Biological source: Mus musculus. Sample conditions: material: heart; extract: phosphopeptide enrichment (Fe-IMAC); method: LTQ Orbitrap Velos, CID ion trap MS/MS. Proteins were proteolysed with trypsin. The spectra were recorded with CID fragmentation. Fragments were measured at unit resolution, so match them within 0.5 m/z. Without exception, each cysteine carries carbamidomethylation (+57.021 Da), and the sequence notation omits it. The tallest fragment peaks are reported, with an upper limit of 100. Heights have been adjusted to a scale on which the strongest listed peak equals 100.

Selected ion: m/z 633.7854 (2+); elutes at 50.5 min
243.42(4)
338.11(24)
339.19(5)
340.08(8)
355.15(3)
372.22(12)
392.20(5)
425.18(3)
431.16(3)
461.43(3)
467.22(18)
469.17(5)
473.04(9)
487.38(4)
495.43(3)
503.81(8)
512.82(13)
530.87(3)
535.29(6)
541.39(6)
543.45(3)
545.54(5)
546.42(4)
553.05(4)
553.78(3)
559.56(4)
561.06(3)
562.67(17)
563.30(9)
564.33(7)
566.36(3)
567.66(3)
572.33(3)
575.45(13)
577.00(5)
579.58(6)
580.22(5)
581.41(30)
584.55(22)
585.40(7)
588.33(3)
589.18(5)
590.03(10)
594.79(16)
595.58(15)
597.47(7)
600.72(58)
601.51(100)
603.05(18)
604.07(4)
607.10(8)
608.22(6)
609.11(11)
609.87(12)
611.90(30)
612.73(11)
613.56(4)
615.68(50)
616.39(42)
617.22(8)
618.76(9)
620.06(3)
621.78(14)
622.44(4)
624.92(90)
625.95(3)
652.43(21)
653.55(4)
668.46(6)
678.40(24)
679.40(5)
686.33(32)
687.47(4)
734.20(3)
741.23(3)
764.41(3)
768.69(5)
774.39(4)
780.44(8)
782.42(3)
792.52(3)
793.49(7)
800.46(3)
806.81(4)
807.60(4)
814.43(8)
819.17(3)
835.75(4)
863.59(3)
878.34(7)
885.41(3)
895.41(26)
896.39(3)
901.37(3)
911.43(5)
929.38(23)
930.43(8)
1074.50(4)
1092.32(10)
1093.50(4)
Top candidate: (+27.99)-TLEDQANEYR (prob. 90%)
Mods: formylation on the N-terminus; Mass error: +3.0 ppm; Cleavages seen: 7 of 9; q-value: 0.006; From protein: Myosin-6 (Myh6, Q02566); Location: 1253-1262; Residues the ladder does not order: T1-L2, Y9-R10
Fragment matches:
y2 338.11
y3 467.22
y4 581.41
y5 652.43
y6 780.44
y7 895.41
y8++ 512.82
b3 372.22
b6 686.33
b7 800.46
b8 929.38
y4-H2O 563.30
b4-H2O 469.17
b7-H2O 782.42
b8-H2O 911.43
b9-H2O 1074.50
p-H2O++ 624.92
y5 iso1 653.55
b6 iso1 687.47
y7 iso1 896.39
b8 iso1 930.43